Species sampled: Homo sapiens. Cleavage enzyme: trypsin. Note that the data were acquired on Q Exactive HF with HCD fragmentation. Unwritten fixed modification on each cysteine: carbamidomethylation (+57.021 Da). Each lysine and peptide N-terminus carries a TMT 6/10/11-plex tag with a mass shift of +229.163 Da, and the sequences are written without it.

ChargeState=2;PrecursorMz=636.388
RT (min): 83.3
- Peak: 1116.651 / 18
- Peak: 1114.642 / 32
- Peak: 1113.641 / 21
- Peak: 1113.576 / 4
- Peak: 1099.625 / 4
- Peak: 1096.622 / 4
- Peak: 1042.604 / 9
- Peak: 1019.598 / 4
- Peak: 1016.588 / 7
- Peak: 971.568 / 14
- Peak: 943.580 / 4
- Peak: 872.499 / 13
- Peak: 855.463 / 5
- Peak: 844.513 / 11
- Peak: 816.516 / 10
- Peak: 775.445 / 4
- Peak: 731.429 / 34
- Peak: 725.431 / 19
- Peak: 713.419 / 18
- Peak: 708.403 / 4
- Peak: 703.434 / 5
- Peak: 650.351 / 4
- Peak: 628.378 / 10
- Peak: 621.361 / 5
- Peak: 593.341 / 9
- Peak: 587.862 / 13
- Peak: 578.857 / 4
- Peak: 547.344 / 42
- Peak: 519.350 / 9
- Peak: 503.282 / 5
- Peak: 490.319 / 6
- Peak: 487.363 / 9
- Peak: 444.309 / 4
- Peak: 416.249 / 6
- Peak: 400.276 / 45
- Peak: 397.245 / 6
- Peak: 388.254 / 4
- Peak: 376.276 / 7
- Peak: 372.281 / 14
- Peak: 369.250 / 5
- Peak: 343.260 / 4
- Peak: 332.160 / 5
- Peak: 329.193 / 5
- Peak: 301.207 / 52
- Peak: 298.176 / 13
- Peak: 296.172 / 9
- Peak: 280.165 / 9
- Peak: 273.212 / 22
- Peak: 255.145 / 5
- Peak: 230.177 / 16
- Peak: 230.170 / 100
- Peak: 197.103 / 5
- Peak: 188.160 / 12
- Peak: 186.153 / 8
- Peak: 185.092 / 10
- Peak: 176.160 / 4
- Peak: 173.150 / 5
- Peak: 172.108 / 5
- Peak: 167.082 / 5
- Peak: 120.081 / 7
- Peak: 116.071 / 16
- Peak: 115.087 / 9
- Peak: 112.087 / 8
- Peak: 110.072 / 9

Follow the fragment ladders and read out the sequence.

Precursor record: m/z 636.388 | charge 2+ | neutral mass 1270.761 Da.

We read the y series from the C-terminus, starting from water plus a proton (19.018):
y1 116.071: +97.053 = P
y3 329.193: +213.122 = a gap, perhaps G + R, or N + V
y(n) 628.378: +299.185 = an open gap
y(n) 725.431: +97.053 = P
y(n) 872.499: +147.068 = F
y(n) 971.568: +99.069 = V
Gap from the last y ion to MH+: 300.20 = A with the terminal +229.16

b ions, from the N-terminus, starting at a proton (1.007):
b1 301.207: +300.200 = A with the terminal +229.16
b2 400.276: +99.069 = V
b3 547.344: +147.068 = F
b5 731.429: +184.085 = a gap, perhaps P + S
b6 844.513: +113.084 = L/I
b7 943.580: +99.067 = V
How far from the last b ion to MH+ minus water? 310.18 = an open gap

Between the cleavages of b 731.429 and y 628.378, by the precursor mass: 87.03 = S

So far the sequence reads AVFPSLV{213.122}P, with masses in place of the unread parts. L is written for L/I.

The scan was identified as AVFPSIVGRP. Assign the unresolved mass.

Gap 213.122 -> GR (213.123)
The whole peptide comes to 1270.760 Da, against 1270.761 measured.

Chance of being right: 99%
Ion assignments: y1 116.071 | y3 329.193 | y6 628.378 | y7 725.431 | y8 872.499 | y9 971.568 | b1 301.207 | b2 400.276 | b3 547.344 | b5 731.429 | b6 844.513 | b7 943.580 | b9^2 578.857 | y2-NH3 255.145 | y7-NH3 708.403 | b5-H2O 713.419 | a1 273.212 | a2 372.281 | a3 519.350 | a5 703.434 | a6 816.516 | int. PS-H2O 167.082 | int. PS 185.092 | int. PSI-H2O 280.165 | int. PSI 298.176 | int. FPS 332.160 | int. PSIV 397.245 | immonium R-NH3 112.087 | immonium F 120.081 | whole tag 230.170